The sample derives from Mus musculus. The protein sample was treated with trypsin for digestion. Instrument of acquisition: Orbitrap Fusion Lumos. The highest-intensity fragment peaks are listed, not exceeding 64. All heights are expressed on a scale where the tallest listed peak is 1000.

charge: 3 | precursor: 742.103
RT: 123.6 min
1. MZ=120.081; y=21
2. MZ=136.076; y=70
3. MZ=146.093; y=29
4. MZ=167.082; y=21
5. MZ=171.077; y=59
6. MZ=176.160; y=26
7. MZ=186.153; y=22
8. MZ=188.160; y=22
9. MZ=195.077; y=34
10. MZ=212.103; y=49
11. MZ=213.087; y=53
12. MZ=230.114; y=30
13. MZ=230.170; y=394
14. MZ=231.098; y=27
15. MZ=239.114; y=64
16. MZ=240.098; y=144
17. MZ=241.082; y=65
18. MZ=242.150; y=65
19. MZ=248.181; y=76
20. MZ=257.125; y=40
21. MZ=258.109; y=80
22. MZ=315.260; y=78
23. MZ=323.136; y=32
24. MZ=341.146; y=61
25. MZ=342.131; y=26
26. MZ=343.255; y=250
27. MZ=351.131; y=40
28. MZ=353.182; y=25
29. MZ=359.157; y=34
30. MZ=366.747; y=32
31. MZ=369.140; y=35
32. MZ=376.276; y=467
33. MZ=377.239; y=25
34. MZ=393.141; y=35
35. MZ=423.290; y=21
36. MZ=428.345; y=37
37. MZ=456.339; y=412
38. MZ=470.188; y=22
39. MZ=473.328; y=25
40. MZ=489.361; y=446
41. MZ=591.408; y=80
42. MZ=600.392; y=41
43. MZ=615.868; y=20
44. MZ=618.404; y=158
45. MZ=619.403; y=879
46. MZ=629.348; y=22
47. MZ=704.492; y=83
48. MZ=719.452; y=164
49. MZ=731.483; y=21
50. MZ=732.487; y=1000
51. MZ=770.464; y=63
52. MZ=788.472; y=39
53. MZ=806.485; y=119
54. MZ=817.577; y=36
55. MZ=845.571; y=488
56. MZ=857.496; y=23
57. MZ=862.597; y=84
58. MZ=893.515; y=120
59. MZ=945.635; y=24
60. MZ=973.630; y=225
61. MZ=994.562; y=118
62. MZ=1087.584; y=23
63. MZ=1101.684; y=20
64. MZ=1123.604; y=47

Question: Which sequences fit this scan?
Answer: [+229.1629]-LLYLLQQETSSTELK[+229.1629] (confidence 99%)

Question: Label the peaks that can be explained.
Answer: 136.076: imm. Y; 213.087: internal-ET-H2O; 230.114: internal-QE-CO; 230.170: tag ion; 231.098: internal-ET; 240.098: internal-QE-H2O; 242.150: internal-LQ; 257.125: internal-QQ; 258.109: internal-QE; 315.260: a1; 341.146: internal-QET-H2O; 343.255: b1; 359.157: internal-QET; 376.276: y1; 428.345: a2; 456.339: b2; 489.361: y2; 591.408: a3; 600.392: y3-H2O; 618.404: y3; 619.403: b3; 704.492: a4; 719.452: y4; 732.487: b4; 788.472: y5-H2O; 806.485: y5; 817.577: a5; 845.571: b5; 893.515: y6; 945.635: a6; 973.630: b6; 994.562: y7; 1101.684: b7; 1123.604: y8

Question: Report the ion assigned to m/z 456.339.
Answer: The peak at m/z 456.339 is assigned to b2, which represents the first 2 residues (LL), charge 1+.